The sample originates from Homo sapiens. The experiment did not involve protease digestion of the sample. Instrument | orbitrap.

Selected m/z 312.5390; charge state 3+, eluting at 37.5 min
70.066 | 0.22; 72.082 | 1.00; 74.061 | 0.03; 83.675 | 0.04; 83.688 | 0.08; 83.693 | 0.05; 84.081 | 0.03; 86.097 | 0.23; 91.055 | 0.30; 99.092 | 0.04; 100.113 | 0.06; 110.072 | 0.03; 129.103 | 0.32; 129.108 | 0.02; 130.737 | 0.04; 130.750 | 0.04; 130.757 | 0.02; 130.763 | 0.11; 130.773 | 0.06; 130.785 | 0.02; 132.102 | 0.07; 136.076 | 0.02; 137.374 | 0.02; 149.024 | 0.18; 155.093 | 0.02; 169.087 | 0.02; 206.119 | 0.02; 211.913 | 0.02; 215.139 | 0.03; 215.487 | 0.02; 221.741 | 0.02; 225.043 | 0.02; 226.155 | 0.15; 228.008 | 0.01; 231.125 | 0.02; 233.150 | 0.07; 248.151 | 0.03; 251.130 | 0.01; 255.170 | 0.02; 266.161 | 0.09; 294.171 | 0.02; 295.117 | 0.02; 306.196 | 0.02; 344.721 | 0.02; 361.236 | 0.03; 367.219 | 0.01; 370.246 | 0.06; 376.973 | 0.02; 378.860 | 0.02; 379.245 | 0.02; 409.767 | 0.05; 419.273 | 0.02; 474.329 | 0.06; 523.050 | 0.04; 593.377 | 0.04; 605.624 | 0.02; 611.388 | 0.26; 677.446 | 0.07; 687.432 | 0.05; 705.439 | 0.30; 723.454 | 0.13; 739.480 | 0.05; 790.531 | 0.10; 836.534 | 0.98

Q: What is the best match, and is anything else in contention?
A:
  VPKHKLTL: secure

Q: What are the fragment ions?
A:
immonium V 72.082
y7 836.534
internal PKHKLT 705.439
y5 611.388
immonium L/I 86.097
immonium P 70.066
internal PK 226.155
internal KH 266.161
y2 233.150
y1 132.102
y6++ 370.246
y4 474.329
y6 739.480
y7-H2O++ 409.767
y5-H2O 593.377
y6-H2O++ 361.236
immonium K-NH3 84.081
immonium H 110.072
y2-H2O 215.139
immonium T 74.061
internal HKL 379.245
y5++ 306.196

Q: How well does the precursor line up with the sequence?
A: The expected m/z is 312.5394, making the error -1.3 ppm.